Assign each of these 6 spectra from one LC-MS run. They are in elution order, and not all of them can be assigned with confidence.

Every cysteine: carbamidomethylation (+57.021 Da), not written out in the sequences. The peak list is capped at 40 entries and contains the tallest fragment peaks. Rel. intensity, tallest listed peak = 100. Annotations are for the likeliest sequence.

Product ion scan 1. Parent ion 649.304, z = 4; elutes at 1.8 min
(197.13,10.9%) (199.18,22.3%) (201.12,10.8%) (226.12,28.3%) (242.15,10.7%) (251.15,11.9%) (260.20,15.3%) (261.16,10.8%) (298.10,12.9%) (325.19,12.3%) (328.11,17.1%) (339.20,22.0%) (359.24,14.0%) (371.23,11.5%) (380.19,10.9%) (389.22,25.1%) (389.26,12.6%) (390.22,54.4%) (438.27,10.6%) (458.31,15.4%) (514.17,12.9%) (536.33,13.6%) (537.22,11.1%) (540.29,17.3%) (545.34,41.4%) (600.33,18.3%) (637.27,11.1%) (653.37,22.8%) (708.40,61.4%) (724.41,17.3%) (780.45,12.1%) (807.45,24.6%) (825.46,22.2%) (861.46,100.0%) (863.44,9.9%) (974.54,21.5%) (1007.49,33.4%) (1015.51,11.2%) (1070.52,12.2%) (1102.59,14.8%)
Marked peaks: 298.10: b(2), 328.11: int. PDD, 359.24: y(3), 458.31: y(4), 514.17: int. PDDEG, 537.22: b(8) 2+, 545.34: y(5), 637.27: b(10) 2+, 708.40: y(6)
Ranking:
- CHYM(+15.99)TIHNVTPDDEGVYSVIAR via the M+1 peak (prob. 0.90)

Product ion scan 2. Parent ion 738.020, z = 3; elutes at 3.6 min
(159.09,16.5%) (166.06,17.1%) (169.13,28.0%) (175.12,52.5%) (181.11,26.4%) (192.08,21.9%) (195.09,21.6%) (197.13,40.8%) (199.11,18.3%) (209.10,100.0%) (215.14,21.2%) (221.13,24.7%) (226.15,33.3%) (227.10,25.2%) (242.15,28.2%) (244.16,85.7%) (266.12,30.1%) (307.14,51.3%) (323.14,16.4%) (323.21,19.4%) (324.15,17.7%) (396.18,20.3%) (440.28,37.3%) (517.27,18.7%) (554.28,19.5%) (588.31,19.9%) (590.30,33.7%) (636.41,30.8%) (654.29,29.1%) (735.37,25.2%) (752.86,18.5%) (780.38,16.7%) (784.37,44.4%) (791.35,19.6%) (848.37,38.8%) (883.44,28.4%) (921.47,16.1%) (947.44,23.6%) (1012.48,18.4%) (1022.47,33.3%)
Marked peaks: 159.09: imm. W, 242.15: b(3), 266.12: int. HAG, 307.14: y(2), 396.18: y(6) 2+, 590.30: y(5)-CH4SO, 654.29: y(5), 780.38: b(7), 784.37: y(7)-CH4SO, 791.35: y(6), 848.37: y(7), 883.44: y(8)-CH4SO, 947.44: y(8), 1012.48: y(9)-CH4SO, 1022.47: b(10)
Ranking:
- AGLTNWHAGNIEVGHSM(+15.99)ICK via the M+1 peak (prob. 0.90)

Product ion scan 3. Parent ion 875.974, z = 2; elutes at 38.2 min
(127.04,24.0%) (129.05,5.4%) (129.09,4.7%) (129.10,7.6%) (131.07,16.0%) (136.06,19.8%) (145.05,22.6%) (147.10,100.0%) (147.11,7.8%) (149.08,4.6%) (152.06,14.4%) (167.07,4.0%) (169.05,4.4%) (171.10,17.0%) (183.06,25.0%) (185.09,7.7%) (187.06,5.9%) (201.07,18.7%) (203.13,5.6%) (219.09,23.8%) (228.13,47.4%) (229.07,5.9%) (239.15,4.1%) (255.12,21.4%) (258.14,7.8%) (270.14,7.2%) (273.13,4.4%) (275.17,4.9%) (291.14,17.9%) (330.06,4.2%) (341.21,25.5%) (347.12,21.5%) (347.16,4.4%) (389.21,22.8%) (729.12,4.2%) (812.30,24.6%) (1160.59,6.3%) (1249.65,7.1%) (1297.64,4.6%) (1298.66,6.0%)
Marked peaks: 129.10: y(1)-H2O, 147.11: y(1), 228.13: b(2), 258.14: y(2)-NH3, 275.17: y(2), 341.21: b(3), 389.21: y(3), 1160.59: y(10), 1249.65: b(11), 1297.64: y(11)
Ranking:
- VQLLHS(+27.99)QNTSLINQK (prob. 0.35)
- VQLLHSQNTS(+27.99)LINQK (prob. 0.35)
- VQLLHSQNT(+27.99)SLINQK (prob. 0.15)
Same sequence; the site is what is uncertain.

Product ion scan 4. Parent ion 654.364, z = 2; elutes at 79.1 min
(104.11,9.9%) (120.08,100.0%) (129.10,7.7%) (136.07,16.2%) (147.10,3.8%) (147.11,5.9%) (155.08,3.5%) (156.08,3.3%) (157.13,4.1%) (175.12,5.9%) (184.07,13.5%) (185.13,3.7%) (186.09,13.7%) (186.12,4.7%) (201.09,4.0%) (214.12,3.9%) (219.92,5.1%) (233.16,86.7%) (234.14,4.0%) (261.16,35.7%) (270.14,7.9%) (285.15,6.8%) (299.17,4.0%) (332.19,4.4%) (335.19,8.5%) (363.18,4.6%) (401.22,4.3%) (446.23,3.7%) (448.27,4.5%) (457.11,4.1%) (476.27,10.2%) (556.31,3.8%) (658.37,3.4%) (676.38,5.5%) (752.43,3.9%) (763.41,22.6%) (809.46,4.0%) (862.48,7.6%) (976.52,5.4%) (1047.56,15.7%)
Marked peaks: 120.08: imm. F, 129.10: y(1)-H2O, 147.11: y(1), 157.13: int. LA-CO, 185.13: int. LA, 186.09: int. AN, 186.12: int. NV-CO, 214.12: int. NV, 233.16: a(2), 234.14: y(2), 261.16: b(2), 285.15: int. ANV, 299.17: int. LAN, 332.19: b(3), 363.18: y(3), 446.23: b(4), 476.27: y(4), 658.37: y(6)-H2O, 676.38: y(6), 763.41: y(7), 862.48: y(8), 976.52: y(9), 1047.56: y(10)
Ranking:
- FLANVSTVLT(+27.99)SK (prob. 0.40)
- FLANVST(+27.99)VLTSK (prob. 0.35)
- FLANVSTVLTS(+27.99)K (prob. 0.05)
Same sequence; the site is what is uncertain.

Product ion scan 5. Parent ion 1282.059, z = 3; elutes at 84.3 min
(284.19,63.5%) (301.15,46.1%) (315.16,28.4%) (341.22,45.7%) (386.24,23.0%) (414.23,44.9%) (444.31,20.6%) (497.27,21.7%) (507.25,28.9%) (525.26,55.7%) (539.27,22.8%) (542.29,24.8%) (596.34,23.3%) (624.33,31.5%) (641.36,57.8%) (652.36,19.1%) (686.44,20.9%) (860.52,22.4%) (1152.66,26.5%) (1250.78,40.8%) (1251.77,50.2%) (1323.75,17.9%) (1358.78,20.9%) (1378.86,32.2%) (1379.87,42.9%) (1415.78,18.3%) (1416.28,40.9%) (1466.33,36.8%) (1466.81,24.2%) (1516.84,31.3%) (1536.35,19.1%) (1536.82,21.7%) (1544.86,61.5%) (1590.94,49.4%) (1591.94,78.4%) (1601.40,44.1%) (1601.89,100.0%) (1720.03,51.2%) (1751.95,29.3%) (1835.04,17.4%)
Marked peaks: 301.15: int. SNV, 315.16: int. LSN, 341.22: b(3), 414.23: int. LSNV, 444.31: y(4), 525.26: b(5)-NH3, 542.29: b(5), 624.33: b(6)-NH3, 641.36: b(6), 686.44: y(6), 1152.66: y(21) 2+, 1250.78: y(12), 1358.78: y(25) 2+, 1378.86: y(13), 1379.87: y(13) M+1, 1416.28: y(26) 2+, 1536.35: y(29)-NH3 2+, 1544.86: y(29) 2+, 1590.94: y(15), 1591.94: y(15) M+1, 1601.40: y(30) 2+, 1601.89: y(30) 2+ M+1
Ranking:
- VQLSNVLGTVDAILDVEIQ(+0.98)DKPDKPTGPIVIEALLK via the M+2 peak (prob. 0.90)

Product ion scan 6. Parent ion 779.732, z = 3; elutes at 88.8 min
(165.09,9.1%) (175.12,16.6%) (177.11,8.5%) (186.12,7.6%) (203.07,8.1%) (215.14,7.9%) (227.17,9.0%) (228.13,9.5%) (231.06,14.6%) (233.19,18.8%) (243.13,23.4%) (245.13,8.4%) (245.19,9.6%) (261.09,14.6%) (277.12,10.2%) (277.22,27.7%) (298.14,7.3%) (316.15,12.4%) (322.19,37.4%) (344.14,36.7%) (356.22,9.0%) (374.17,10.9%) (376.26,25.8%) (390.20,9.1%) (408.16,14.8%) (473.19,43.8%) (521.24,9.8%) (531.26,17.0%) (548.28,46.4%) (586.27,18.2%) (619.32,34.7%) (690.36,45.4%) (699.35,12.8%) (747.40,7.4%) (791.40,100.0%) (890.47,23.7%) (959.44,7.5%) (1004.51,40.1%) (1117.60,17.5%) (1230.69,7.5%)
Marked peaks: 175.12: y(1), 203.07: a(2), 215.14: int. IE-CO, 227.17: int. IL, 228.13: int. LN, 231.06: b(2), 243.13: int. IE, 245.13: int. LM, 261.09: int. ME, 277.12: int. EF, 298.14: int. APE, 316.15: a(3), 322.19: y(2), 344.14: b(3), 356.22: int. IEI, 374.17: int. LME, 390.20: int. EFL, 408.16: int. MEF, 473.19: b(4), 521.24: int. LMEF, 531.26: y(4)-NH3, 548.28: y(4), 586.27: b(5), 619.32: y(5), 690.36: y(6), 699.35: b(6), 791.40: y(7), 890.47: y(8), 959.44: b(8), 1004.51: y(9), 1117.60: y(10)
Ranking:
- DDIEILMEFLLNVTAAPEFR via the M+1 peak (prob. 0.99)

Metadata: The sample derives from Sus scrofa domesticus. Recorded for this sample: material: heart tissue (left ventricle); treatment: control (normobaric ventilation); extract: Triton X-100 soluble supernatant. Proteins were subjected to digestion with trypsin. Fragmentation by HCD; spectra measured on Q Exactive.